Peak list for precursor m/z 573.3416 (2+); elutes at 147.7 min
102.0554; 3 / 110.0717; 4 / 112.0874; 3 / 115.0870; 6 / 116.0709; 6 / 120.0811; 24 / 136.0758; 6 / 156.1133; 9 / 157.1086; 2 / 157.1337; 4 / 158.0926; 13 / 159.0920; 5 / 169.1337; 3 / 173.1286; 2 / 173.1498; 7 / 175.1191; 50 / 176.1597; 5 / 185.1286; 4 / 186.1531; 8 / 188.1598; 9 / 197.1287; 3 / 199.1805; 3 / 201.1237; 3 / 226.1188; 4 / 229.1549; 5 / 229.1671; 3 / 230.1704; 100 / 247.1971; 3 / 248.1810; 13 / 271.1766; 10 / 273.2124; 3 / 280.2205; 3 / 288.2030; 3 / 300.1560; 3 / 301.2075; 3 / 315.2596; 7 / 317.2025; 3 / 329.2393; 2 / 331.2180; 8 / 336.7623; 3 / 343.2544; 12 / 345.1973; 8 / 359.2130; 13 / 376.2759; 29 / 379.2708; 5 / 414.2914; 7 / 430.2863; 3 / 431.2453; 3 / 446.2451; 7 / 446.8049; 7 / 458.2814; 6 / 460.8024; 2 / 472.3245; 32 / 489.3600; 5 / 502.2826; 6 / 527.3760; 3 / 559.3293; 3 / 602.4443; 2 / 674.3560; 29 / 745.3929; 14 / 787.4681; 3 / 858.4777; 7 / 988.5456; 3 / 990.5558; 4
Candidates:
1) [TMT6plex]-ESLDALLR	99%
Formula: C47[13C]4H89N12[15N]O16
Precursor error: +2.8 ppm
From protein: PRP1 splicing factor N-terminal domain-containing protein (EMIHUDRAFT_419034, R1E6U8)
Organism: Emiliania huxleyi
Fragment ions:
102.0554,imm E
112.0874,imm R-NH3
157.1086,y(1)-H2O
158.0926,y(1)-NH3
175.1191,y(1)
230.1704,tag ion
271.1766,y(2)-NH3
288.2030,y(2)
300.1560,LDA internal
331.2180,a(1)
359.2130,b(1)
446.2451,b(2)
472.3245,y(4)
559.3293,b(3)
674.3560,b(4)
745.3929,b(5)
787.4681,y(7)
858.4777,b(6)

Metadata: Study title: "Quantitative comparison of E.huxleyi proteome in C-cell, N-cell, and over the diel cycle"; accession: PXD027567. The sample under study is from Emiliania huxleyi. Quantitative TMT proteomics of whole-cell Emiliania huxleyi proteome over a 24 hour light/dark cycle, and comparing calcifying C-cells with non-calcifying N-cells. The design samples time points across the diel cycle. Enzyme used for proteolysis: trypsin. Instrument: Q Exactive HF; fragmentation: HCD.